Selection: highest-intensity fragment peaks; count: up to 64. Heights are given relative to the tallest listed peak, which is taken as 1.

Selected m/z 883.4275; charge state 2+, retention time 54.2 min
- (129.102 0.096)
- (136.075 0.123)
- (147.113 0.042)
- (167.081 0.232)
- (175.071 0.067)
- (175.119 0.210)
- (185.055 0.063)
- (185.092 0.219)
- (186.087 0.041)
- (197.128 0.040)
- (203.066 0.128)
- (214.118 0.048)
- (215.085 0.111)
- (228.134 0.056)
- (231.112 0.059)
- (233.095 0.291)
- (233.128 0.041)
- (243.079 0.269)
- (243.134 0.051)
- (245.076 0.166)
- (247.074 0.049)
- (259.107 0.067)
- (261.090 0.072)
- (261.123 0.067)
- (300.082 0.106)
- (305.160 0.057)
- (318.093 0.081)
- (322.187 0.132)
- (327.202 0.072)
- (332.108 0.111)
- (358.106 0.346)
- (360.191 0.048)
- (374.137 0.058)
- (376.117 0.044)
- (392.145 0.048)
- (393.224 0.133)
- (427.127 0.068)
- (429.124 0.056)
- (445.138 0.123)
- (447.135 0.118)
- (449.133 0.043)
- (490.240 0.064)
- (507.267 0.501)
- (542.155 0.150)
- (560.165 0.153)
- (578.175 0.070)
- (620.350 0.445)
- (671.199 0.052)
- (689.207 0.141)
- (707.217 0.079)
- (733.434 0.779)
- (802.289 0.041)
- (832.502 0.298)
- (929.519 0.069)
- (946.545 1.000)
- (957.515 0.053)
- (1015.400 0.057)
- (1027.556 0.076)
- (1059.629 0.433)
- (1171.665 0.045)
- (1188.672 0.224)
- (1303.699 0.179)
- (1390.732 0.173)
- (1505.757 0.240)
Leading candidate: EMDSDEINVLINAFR
Probability correct: 0.99
Modifications: none
Mass error: +2.9 ppm
Intensity explained: 82%
Cleavages seen: 13 of 14
Marked peaks: 946.545 -> y8 | 733.434 -> y6 | 507.267 -> y4 | 620.350 -> y5 | 1059.629 -> y9 | 358.106 -> b3-18 | 832.502 -> y7 | 233.095 -> a2 | 243.079 -> b2-18 | 1505.757 -> y13 | 1188.672 -> y10 | 175.119 -> y1 | 1303.699 -> y11 | 1390.732 -> y12 | 245.076 -> DE internal | 560.165 -> b5-18 | 689.207 -> b6-18 | 393.224 -> y3 | 322.187 -> y2 | 203.066 -> DS internal | 445.138 -> b4-18 | 447.135 -> DSDE internal | 332.108 -> SDE internal | 300.082 -> DSD-18 internal | 318.093 -> DSD internal | 707.217 -> b6 | 261.090 -> b2 | 327.202 -> INV internal | 578.175 -> b5 | 929.519 -> y8-17 | 175.071 -> DS-28 internal | 490.240 -> y4-17 | 185.055 -> DS-18 internal | 305.160 -> y2-17 | 1015.400 -> b9-18 | 228.134 -> IN internal | 243.134 -> EI internal | 247.074 -> MD internal | 214.118 -> NV internal | 376.117 -> b3 | 449.133 -> MDSD internal | 186.087 -> NA internal | 802.289 -> b7-18

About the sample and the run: Sample details: organism: SEM1b microbial consortium (Ruminiclostridium thermocellum, Coprothermobacter proteolyticus, Methanothermobacter thermautotrophicus and others); material: cells from culture; medium: spruce cellulose medium; time: 18 h. Digested with trypsin. Setup: Q Exactive, HCD.